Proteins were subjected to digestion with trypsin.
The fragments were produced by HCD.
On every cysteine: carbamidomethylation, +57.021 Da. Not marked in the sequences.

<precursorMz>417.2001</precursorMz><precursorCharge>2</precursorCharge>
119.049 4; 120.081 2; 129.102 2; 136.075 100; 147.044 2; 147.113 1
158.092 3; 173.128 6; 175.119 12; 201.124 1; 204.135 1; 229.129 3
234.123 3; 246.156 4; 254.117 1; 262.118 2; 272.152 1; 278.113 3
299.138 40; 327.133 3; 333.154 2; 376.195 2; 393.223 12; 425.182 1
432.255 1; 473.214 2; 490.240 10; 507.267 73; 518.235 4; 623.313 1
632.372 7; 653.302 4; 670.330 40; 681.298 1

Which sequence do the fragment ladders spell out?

The precursor at m/z 417.2001, charge 2+, has a neutral mass of 832.386 Da.

Reading the y ions from the C-terminus, with water plus a proton (19.018) as the start:
y1 175.119: +156.101 = R
y2 246.156: +71.037 = A
y3 393.223: +147.067 = F
y4 507.267: +114.044 = N
y5 670.330: +163.063 = Y
Remaining mass between the last y ion and MH+: 163.06 = Y

The spectrum matches YYNFAR, whose calculated mass is 832.387 Da.

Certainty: near certain
Peak assignments: immonium F = 120.08, immonium Y = 136.08, y1-NH3 = 158.09, y1 = 175.12, y2-NH3 = 229.13, int. NF-CO = 234.12, y2 = 246.16, int. NF = 262.12, int. YN = 278.11, a2 = 299.14, b2 = 327.13, int. NFA = 333.15, y3-NH3 = 376.20, y3 = 393.22, int. YNF = 425.18, y4-NH3 = 490.24, y4 = 507.27, y5-NH3 = 653.30, y5 = 670.33